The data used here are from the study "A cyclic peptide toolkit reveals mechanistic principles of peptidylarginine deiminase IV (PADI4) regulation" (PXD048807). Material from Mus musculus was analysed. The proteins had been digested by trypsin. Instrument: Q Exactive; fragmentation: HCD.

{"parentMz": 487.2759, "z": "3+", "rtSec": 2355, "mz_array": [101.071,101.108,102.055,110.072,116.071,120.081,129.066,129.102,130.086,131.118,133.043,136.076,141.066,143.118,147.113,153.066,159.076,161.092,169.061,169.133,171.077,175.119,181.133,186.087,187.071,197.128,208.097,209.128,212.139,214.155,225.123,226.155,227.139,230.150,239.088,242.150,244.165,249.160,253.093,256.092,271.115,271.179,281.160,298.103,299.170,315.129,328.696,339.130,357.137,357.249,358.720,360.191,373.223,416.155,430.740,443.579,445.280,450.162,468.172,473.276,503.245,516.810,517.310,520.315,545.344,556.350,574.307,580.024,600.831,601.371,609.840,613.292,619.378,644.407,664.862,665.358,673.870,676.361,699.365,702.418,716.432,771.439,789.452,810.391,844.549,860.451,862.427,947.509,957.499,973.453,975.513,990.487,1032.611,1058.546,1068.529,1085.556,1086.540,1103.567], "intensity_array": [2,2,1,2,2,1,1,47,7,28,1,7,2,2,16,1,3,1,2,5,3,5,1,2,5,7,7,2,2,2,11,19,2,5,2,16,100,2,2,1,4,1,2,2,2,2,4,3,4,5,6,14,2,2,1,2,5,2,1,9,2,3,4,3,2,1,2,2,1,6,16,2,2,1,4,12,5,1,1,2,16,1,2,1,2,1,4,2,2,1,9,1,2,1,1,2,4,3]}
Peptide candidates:
1. LQGESTKPVYIPK (0.99)
Modified residues: none
Molecular formula: C67H110N16O20
Calculated mass: 1458.8082 Da
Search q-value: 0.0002
From protein: E3 ubiquitin/ISG15 ligase TRIM25 (Trim25, Q61510)
Location: 313-325
Residues whose order the peaks leave open: S5-K7
Assigned peaks:
101.071,imm(Q)
101.108,imm(K)
102.055,imm(E)
129.102,y1-H2O
130.086,y1-NH3
136.076,imm(Y)
147.113,y1
159.076,internal-GE-CO
169.061,internal-GE-H2O
169.133,internal-PV-CO
186.087,internal-QG
187.071,internal-GE
197.128,internal-PV
212.139,internal-TK-H2O
214.155,a2
225.123,b2-NH3
226.155,y2-H2O
227.139,y2-NH3
230.150,internal-TK
242.150,b2
244.165,y2
271.179,a3
281.160,b3-H2O
299.170,b3
315.129,internal-QGE
357.249,y3
358.720,y6 2+
360.191,internal-PVY
473.276,internal-PVYI
516.810,y9 2+
517.310,y9 2+ 13C
520.315,y4
600.831,y11-H2O 2+
609.840,y11 2+
619.378,y5
664.862,y12-H2O 2+
665.358,y12-NH3 2+
673.870,y12 2+
716.432,y6
1032.611,y9
1085.556,b10-H2O
1086.540,b10-NH3
1103.567,b10